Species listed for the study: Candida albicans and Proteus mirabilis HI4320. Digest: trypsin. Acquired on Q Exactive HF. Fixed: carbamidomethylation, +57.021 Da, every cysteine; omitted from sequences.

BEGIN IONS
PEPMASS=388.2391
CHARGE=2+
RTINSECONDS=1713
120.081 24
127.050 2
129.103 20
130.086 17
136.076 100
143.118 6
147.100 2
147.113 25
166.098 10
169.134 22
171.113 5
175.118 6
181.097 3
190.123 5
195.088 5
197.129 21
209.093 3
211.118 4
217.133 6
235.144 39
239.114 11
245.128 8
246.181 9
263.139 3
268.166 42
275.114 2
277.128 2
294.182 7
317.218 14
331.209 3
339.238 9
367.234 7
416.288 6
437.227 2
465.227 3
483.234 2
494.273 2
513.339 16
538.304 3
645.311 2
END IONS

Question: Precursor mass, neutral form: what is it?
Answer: By the relation M = (m/z − 1.00728) × 2, M is 774.464 Da.

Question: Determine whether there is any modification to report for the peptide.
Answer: Modifications to report: none.

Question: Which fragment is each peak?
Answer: 129.103 (y1-H2O); 130.086 (y1-NH3); 136.076 (imm. Y); 143.118 (int(VA-CO)); 147.113 (y1); 169.134 (int(VP-CO)); 171.113 (int(VA)); 197.129 (int(VP)); 235.144 (a2); 245.128 (b2-H2O); 246.181 (y2); 263.139 (b2); 268.166 (int(PVA)); 317.218 (y3); 367.234 (int(VPVA)); 416.288 (y4); 513.339 (y5)

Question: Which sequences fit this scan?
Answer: YVPVAVK [98%]